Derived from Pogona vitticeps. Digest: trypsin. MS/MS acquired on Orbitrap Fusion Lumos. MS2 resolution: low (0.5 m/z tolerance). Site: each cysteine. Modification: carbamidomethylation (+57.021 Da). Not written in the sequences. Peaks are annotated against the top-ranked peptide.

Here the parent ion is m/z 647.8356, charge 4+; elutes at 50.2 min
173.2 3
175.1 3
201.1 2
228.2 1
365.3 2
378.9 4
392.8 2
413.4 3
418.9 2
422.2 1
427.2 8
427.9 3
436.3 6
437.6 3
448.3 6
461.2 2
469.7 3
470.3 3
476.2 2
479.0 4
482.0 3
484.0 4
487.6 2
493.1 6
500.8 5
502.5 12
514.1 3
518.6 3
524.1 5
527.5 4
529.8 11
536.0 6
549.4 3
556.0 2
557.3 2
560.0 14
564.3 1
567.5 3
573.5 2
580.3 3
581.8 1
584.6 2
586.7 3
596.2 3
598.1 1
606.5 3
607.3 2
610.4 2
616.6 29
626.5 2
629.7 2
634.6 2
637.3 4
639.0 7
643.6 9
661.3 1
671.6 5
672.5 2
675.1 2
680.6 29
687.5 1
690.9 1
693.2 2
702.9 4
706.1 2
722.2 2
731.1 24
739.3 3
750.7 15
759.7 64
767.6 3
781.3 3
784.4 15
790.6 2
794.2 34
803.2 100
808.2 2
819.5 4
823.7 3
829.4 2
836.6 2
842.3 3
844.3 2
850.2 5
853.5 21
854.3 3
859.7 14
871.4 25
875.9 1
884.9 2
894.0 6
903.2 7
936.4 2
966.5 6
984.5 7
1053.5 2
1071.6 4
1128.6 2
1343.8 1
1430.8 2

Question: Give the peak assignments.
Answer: y15++ = 803.2 | y14++ = 759.7 | y11++ = 616.6 | y12++ = 680.6 | b8 = 871.4 | y13++ = 731.1 | b8-H2O = 853.5 | b7 = 784.4 | y14-H2O++ = 750.7 | y10++ = 560.0 | y16++ = 859.7 | y9++ = 502.5 | y15-H2O+++ = 529.8 | precursor-H2O++++ = 643.6 | b8-H2O++ = 427.2 | y17++ = 903.2 | b9 = 984.5 | b9-H2O = 966.5 | b6 = 637.3 | b10 = 1071.6 | y1 = 175.1 | b5 = 580.3 | y4 = 461.2 | b4-NH3 = 476.2 | b3 = 365.3 | b11 = 1128.6

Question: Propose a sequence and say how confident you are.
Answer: NLHQSGFSLSGTQIDEGIRSASKR
ID confidence: 0.99
Competing matches: none found